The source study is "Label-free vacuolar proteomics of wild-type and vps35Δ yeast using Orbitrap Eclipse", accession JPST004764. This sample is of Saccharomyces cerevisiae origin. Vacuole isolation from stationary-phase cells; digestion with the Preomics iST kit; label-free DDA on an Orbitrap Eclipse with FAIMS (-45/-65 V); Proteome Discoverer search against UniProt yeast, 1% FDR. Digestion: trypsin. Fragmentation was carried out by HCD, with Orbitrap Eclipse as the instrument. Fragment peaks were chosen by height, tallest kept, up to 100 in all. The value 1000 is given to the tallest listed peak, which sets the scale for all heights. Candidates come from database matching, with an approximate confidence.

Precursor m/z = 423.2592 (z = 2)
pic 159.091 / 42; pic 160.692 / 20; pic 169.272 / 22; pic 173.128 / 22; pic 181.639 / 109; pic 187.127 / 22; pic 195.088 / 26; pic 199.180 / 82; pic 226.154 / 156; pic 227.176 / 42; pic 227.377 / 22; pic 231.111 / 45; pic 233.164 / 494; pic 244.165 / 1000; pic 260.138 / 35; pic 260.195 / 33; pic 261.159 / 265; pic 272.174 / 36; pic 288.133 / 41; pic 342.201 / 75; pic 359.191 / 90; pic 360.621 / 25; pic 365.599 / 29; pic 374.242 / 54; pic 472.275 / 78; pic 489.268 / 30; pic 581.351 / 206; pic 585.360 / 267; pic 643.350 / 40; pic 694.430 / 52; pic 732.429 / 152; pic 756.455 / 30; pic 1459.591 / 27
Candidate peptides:
#1 LFIIDPK | 0.99
Formula: C42H68N8O10; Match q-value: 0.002; Termini: one end was not made by the enzyme; Order not shown by the fragments: P6-K7
Fragment annotation: 244.165 y(2), 233.164 a(2), 585.360 y(5), 261.159 b(2), 226.154 y(2)-H2O, 732.429 y(6), 359.191 y(3), 199.180 internal II-CO, 472.275 y(4), 342.201 internal IID, 374.242 b(3), 227.176 internal II, 489.268 internal FIID